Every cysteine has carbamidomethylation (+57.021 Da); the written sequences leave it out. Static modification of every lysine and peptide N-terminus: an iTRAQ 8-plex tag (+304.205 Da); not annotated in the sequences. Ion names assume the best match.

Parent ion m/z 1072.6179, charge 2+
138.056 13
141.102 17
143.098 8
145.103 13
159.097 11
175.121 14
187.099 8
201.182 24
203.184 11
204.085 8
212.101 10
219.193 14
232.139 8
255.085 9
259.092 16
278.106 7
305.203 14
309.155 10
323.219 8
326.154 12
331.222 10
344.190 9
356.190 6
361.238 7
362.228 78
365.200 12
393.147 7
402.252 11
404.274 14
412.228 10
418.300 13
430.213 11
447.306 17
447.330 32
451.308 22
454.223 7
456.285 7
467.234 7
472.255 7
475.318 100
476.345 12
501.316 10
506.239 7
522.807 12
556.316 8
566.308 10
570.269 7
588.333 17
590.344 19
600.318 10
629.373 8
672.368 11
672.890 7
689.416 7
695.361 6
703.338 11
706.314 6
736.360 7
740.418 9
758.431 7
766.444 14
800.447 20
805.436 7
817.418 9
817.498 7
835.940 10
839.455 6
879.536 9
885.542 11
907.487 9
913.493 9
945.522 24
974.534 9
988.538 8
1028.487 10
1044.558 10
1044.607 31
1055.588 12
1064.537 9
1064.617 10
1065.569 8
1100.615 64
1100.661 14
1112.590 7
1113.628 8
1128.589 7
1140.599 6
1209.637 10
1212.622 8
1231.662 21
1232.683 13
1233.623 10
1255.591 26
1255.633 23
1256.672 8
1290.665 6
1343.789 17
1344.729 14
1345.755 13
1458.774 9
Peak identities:
  175.121 y(1) +R
  232.139 y(2) +G
  402.252 y(4) +AV
  501.316 y(5) +V
  629.373 y(6) +Q
  1100.615 y(10)
  1231.662 y(11) +M
  1344.729 y(12) +L
  672.890 y(12)++
  1458.774 y(13) +N
  362.228 b(1) +G
  475.318 b(2) +I
  800.447 b(5) +PNN
  740.418 y(7)-NH3
  447.330 a(2)
  472.255 PFVQ internal
  570.269 PNNLM internal
  600.318 PFVQQ internal
ID: GIPNNLMPFVQQVAVGR
Confidence: 99%
Next best: none
Formula: C89[13C]7H158N27[15N]O25S
Calculated mass: 2143.1879 Da
Precursor mass error: +15.6 ppm
Explained intensity: 32%
Neutral mass: 2143.221 Da

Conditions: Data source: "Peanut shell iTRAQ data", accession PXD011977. This one is from Arachis hypogaea. Sample conditions: run type: fraction series; material: shell; extract: high-pH reversed-phase peptide fraction; itraq channels: mixed treatment conditions. Protein cleavage by trypsin. Source instrument: TripleTOF 5600.